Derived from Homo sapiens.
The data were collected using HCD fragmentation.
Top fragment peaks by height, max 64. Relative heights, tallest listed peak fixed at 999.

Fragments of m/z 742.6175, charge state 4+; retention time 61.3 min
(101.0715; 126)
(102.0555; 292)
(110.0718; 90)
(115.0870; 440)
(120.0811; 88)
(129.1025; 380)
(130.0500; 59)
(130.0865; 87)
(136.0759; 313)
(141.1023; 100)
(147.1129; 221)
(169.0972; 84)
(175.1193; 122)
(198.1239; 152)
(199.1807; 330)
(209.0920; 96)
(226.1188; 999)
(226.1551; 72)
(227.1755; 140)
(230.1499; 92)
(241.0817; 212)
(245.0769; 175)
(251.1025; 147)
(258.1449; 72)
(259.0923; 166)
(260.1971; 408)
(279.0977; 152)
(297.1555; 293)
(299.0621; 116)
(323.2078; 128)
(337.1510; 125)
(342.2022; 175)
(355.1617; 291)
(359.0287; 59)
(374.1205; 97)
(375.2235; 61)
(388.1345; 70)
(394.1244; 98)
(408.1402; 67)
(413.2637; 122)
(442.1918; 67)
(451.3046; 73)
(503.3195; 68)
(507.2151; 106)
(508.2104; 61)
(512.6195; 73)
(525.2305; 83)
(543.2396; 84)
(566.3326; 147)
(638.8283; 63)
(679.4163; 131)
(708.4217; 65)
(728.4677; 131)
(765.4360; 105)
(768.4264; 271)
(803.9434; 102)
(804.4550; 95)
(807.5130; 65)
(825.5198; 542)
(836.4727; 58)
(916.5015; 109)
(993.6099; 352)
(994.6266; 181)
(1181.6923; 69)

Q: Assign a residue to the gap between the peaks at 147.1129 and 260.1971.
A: The spacing comes out at 113.0842. That corresponds to leucine or isoleucine (L/I), residue mass 113.0841.

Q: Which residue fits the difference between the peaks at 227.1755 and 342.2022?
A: Difference 115.0267, in line with aspartate (D) (residue mass 115.0269).

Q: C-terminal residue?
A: Lysine, K.

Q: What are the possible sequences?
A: LLDYDEEEEPQAPQESTPAPPKKDIK
Match confidence: high, 99%

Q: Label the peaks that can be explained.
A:
mz,ion
147.1129,y1
260.1971,y2
375.2235,y3
503.3195,y4
728.4677,y6
825.5198,y7
413.2637,y7++
993.6099,y9
1181.6923,y11
768.4264,y14++
512.6195,y14+++
803.9434,y15++
916.5015,y17++
227.1755,b2
342.2022,b3
129.1025,y1-H2O
130.0865,y1-NH3
807.5130,y7-H2O
199.1807,a2
297.1555,int. PQA
323.2078,int. PPK
337.1510,int. EPQ-H2O
355.1617,int. EPQ
374.1205,int. DEE
388.1345,int. EEE
394.1244,int. DYD
408.1402,int. YDE
442.1918,int. PQES
451.3046,int. PPKK
543.2396,int. PQEST
566.3326,int. PPKKD
679.4163,int. PPKKDI
101.0715,imm Q
102.0555,imm E
136.0759,imm Y

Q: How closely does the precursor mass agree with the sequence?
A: From the calculated m/z, 742.6172, an error of +0.4 ppm follows.

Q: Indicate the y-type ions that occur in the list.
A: y1, y2, y3, y4, y6, y7, y9, y11, y14, y15 and y17.